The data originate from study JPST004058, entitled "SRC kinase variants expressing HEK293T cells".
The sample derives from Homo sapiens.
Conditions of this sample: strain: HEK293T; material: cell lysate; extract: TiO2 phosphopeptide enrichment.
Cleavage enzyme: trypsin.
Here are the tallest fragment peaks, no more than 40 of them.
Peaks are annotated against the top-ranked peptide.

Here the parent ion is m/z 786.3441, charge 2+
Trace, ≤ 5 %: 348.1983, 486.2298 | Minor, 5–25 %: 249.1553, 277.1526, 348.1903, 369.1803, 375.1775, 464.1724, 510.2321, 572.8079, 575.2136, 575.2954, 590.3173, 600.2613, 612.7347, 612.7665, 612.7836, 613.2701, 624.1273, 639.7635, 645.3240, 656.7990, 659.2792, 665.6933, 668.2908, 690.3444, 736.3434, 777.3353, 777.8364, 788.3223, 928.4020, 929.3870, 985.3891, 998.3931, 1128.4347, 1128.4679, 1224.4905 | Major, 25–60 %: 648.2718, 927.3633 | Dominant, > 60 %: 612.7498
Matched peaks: y4 486.23; y7 +PY(ph)T 927.36; y8 +A 998.39; y10 +PE 1224.49; y10^2+ 612.75; y11^2+ +A 648.27; b2 +IY 277.15; b3 +A 348.19; b6 +PEA 645.32; b8 +PY(ph) 985.39; y11-NH3^2+ 639.76; a2 249.16; parent-H2O^2+ 777.34; parent-NH3^2+ 777.84
Potential peptides:
  IYAPEAPY(ph)TSHDK - very high
Modified residues: phosphorylation on Y8
Chemical formula: C68H99N16O25P
Theoretical neutral mass: 1570.6705 Da
Share of listed intensity explained: 64%
Bond coverage: 6 of 12
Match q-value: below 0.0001
Species: Homo sapiens